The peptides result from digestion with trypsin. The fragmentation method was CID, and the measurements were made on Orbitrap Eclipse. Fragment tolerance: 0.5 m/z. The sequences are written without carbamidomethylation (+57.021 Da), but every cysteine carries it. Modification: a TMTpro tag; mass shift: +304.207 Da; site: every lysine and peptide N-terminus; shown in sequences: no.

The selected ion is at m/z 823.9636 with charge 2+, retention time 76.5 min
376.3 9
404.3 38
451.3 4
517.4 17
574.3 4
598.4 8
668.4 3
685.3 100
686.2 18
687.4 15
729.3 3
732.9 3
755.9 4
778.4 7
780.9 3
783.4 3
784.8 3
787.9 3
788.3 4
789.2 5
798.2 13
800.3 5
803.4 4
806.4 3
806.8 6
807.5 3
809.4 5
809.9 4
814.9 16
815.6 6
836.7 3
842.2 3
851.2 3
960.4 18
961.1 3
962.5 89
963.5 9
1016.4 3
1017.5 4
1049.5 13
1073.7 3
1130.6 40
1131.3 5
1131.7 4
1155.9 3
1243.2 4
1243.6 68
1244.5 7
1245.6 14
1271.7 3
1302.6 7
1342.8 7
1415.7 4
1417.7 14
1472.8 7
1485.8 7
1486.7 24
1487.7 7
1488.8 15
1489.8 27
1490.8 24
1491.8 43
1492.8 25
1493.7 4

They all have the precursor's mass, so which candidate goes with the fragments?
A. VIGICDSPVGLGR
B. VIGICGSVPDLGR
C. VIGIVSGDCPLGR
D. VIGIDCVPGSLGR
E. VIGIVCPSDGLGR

It's A: VIGICDSPVGLGR.

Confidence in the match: 99%
Explained peaks: 376.3: a1 | 404.3: b1 | 517.4: b2 | 574.3: b3 | 598.4: y6 | 668.4: y7-NH3 | 685.3: y7 | 686.2: y7 13C | 687.4: b4 | 783.4: y8-NH3 | 814.9: precursor-H2O²⁺ | 960.4: y9 | 962.5: b6 | 963.5: b6 13C | 1049.5: b7 | 1073.7: y10 | 1130.6: y11 | 1243.6: y12 | 1244.5: y12 13C | 1245.6: b9 | 1302.6: b10 | 1415.7: b11 | 1472.8: b12